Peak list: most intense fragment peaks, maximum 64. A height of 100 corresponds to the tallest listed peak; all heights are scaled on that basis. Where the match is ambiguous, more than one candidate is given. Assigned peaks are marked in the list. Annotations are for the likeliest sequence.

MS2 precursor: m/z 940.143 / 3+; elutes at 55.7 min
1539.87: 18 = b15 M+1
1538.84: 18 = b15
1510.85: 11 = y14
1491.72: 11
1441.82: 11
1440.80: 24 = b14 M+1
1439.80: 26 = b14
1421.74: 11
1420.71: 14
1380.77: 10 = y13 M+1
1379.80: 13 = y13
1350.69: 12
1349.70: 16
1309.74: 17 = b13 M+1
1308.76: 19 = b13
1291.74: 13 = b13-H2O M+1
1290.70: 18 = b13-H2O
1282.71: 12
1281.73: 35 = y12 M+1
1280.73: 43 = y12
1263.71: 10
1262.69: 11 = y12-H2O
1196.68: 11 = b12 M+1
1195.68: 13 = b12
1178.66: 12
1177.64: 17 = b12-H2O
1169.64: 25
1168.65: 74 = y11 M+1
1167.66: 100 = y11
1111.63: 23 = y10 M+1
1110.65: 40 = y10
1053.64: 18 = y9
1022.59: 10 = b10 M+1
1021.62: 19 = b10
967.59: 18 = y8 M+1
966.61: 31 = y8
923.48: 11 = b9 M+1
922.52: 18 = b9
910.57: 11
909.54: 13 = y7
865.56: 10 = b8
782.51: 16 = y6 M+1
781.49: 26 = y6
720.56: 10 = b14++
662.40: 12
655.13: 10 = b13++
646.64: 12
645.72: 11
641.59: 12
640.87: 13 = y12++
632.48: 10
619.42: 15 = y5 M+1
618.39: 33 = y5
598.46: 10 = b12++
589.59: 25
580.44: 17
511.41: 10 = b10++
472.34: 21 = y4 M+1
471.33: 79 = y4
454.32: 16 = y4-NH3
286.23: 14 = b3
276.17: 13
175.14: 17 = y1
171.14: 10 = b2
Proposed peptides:
#1 VADLSQNHGVSSIMVIGGSGQYFPQAR, probability 99%
Modified residues: none
Formula: C122H192N36O39S
Monoisotopic mass: 2817.3868 Da
Intensity explained: 80%
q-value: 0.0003
Source protein: Mitochondrial RNA binding complex 1 subunit (Tb03.30P12.70, Q57ZF2)
Position in protein: 442-468
Precursor neutral mass: 2817.407 Da
Order not shown by the fragments: V1-A2, L4-H8, P24-A26

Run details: Taxon: Trypanosoma brucei. Sample conditions: strain: procyclic form 29-13; material: mitochondrial extract; extract: streptavidin pulldown of biotinylated proteins; genotype: RESC6-TurboID, RESC14 RNAi. enzyme=trypsin. Acquisition details: instrument Orbitrap Fusion Lumos, fragmentation HCD. The fragment scans are low resolution (about ±0.5 m/z).